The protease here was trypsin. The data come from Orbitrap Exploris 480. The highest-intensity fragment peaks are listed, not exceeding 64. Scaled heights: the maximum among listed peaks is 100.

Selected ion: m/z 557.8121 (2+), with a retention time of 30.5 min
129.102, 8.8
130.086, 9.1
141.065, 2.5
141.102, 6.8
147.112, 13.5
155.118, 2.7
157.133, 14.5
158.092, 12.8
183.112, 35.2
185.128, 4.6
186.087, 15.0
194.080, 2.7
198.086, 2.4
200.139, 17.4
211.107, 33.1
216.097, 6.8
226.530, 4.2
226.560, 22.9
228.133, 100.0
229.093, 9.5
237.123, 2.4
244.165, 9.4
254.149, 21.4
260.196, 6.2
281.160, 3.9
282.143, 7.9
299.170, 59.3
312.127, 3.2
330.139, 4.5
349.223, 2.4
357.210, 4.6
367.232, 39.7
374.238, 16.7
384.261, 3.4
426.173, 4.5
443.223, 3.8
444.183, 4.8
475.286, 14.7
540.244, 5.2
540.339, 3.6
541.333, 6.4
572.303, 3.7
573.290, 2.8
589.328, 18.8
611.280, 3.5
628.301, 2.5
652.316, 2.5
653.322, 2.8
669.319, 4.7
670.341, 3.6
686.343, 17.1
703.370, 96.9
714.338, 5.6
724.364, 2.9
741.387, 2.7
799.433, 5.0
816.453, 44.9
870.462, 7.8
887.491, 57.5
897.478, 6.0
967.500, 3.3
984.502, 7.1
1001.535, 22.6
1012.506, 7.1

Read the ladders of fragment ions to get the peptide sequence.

Precursor (2+) at m/z 557.8121: neutral mass 1113.610 Da.

Take water plus a proton (19.018) as the start and read the y series from the C-terminus:
y1 147.112: +128.094 = K
y2 260.196: +113.084 = L/I
y3 374.238: +114.042 = N
y4 475.286: +101.048 = T
y5 589.328: +114.042 = N
y6 703.370: +114.042 = N
y7 816.453: +113.083 = L/I
y8 887.491: +71.038 = A
y9 1001.535: +114.044 = N
From the last y ion to the whole peptide (MH+): 113.08 = L/I

b series, read from the N-terminus, beginning at a proton (1.007):
b2 228.133: +227.126 = a gap (could be A + R, or L/I + N, or Q + V, in either order)
b3 299.170: +71.037 = A
b ion 741.387: +442.217 = an unassigned stretch
Delta (MH+ - H2O - last b): 355.22 = an unassigned stretch

The peptide LNAINNTNLK is the match, with a theoretical mass of 1113.614 Da. The masses do not tell L from I, so that choice is not read from the ladders.

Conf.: firm, 99%
Peaks accounted for: 129.102: y1-H2O+, 130.086: y1-NH3+, 147.112: y1+, 157.133: internal AI-CO, 158.092: internal NA-CO, 185.128: internal AI, 186.087: internal NA, 198.086: internal NT-H2O, 200.139: a2+, 211.107: b2-NH3+, 216.097: internal NT, 228.133: b2+, 229.093: internal NN, 260.196: y2+, 281.160: b3-H2O+, 282.143: b3-NH3+, 299.170: b3+, 312.127: internal NNT-H2O, 330.139: internal NNT, 357.210: y3-NH3+, 374.238: y3+, 443.223: internal INNT, 444.183: internal NNTN, 475.286: y4+, 572.303: y5-NH3+, 589.328: y5+, 686.343: y6-NH3+, 703.370: y6+, 724.364: b7-NH3+, 741.387: b7+, 799.433: y7-NH3+, 816.453: y7+, 870.462: y8-NH3+, 887.491: y8+, 984.502: y9-NH3+, 1001.535: y9+